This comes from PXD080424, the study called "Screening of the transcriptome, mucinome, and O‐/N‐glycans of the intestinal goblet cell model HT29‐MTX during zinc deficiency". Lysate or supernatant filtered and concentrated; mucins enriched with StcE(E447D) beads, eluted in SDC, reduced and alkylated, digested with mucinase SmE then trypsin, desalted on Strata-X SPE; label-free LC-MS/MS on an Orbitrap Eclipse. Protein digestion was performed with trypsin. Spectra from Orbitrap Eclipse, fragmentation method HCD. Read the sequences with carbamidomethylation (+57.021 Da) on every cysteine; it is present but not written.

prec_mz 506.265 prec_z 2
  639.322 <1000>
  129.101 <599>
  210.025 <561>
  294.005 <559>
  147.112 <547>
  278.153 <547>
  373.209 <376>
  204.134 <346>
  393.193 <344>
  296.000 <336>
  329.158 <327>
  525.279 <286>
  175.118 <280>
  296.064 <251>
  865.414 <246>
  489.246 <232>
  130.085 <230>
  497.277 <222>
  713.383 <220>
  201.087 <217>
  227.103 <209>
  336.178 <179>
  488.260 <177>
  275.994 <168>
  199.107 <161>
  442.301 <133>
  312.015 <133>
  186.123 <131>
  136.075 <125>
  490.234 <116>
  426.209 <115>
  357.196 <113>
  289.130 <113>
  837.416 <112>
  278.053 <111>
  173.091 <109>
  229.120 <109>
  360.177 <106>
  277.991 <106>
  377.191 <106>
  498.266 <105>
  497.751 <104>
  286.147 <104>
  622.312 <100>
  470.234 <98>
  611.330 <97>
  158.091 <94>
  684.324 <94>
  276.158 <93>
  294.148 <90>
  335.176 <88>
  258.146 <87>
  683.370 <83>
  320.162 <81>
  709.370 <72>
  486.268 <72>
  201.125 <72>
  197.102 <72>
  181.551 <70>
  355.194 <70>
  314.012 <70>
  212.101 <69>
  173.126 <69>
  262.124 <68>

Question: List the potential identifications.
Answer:
1. GRDPVNPEK	99%

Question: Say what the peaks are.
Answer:
- 129.101: y1-H2O
- 130.085: y1-NH3
- 147.112: y1
- 197.102: b2-NH3
- 258.146: y2-H2O
- 276.158: y2
- 320.162: b6++
- 329.158: b3
- 355.194: y3-H2O
- 360.177: b7-NH3++
- 373.209: y3
- 426.209: b4
- 497.751: precursor-NH3++
- 525.279: b5
- 611.330: a6
- 639.322: b6
- 683.370: y6
- 837.416: a8
- 865.414: b8

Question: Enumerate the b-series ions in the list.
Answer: b3, b4, b5, b6 and b8.

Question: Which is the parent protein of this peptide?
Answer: Multifunctional procollagen lysine hydroxylase and glycosyltransferase LH3 (PLOD3, O60568), residues 30 to 38.

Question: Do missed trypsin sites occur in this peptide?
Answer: 1; cleavage was missed after R2.